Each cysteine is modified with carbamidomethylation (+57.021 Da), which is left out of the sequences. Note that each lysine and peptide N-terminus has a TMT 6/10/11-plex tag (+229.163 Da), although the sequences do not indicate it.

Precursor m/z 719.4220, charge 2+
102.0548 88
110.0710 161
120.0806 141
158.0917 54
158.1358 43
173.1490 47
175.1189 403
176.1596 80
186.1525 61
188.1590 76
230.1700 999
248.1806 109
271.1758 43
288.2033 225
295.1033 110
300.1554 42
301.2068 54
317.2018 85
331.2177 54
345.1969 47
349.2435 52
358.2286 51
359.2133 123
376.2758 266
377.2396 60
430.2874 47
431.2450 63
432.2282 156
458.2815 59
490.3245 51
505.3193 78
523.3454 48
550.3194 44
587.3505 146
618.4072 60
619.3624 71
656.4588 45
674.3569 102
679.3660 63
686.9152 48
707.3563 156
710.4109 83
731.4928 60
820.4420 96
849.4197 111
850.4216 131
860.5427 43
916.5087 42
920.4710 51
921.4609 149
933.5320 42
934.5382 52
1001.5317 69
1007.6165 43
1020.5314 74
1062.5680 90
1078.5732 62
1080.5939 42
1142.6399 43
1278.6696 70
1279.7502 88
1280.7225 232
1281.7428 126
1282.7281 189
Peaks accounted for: 376.2758: y(1) +K, 505.3193: y(2) +E, 618.4072: y(3) +L, 731.4928: y(4) +L, 860.5427: y(5) +E, 1007.6165: y(6) +F, 317.2018: b(1) +S, 431.2450: b(2) +N, 707.3563: b(4) +FE, 820.4420: b(5) +L, 933.5320: b(6) +L, 1062.5680: b(7) +E, 916.5087: b(6)-NH3, 550.3194: a(3), 679.3660: a(4), 710.4109: p-H2O++, 102.0548: E immonium, 120.0806: F immonium, 230.1700: cleaved tag
Proposed sequence: SNFELLEK
P(correct): 99%
Formula: C60[13C]8H110N12[15N]2O19; Calculated monoisotopic mass: 1436.8281 Da; Precursor mass error: +1.0 ppm; Share of listed intensity explained: 38%; Backbone bonds with an ion: 7 of 7; Organism: Rattus norvegicus; Neutral mass: 1436.829 Da

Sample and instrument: In terms of species, the sample is from Rattus norvegicus. The sample: strain: INS-1E; material: cell lysate; medium: Krebs-Ringer bicarbonate HEPES buffer; multiplexed conditions: high glucose 16.7 mM and low glucose 2.5 mM at 5, 30 and 60 min. Cleaved with trypsin. Source instrument: LTQ Orbitrap Elite.